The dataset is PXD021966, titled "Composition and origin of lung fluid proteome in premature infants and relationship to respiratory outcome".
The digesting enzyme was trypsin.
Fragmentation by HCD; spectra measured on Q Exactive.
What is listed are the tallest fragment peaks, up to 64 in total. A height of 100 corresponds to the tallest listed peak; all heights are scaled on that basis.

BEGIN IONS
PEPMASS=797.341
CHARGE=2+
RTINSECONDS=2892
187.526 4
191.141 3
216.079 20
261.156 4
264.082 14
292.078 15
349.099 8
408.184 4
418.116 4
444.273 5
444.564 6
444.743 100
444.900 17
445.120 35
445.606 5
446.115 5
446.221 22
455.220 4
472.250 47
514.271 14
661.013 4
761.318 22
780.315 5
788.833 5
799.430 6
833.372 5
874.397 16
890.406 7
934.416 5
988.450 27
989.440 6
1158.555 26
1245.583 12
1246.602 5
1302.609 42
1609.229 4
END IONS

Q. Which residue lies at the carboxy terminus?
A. Lysine, symbol K.

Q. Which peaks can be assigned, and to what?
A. {"261.156": "y2 +NK", "472.250": "y4 +PN", "761.318": "y6 +C[Carbamidomethyl]E", "988.450": "y8 +NL", "1158.555": "y10 +GL", "1245.583": "y11 +S", "1302.609": "y12 +G", "292.078": "b2 +C[Carbamidomethyl]M", "349.099": "b3 +G", "455.220": "y4-NH3", "418.116": "b4-H2O", "264.082": "a2", "788.833": "p-NH3^2"}

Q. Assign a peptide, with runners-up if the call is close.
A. C[Carbamidomethyl]MGSGLNLC[Carbamidomethyl]EPNNK, 99%

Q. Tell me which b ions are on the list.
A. b2 and b3.

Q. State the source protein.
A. Serotransferrin (TF, P02787), residues 517 to 530.

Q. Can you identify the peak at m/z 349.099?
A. Ion: b3. m/z: 349.099. Corresponds to the first 3 residues (CMG), charge 1+.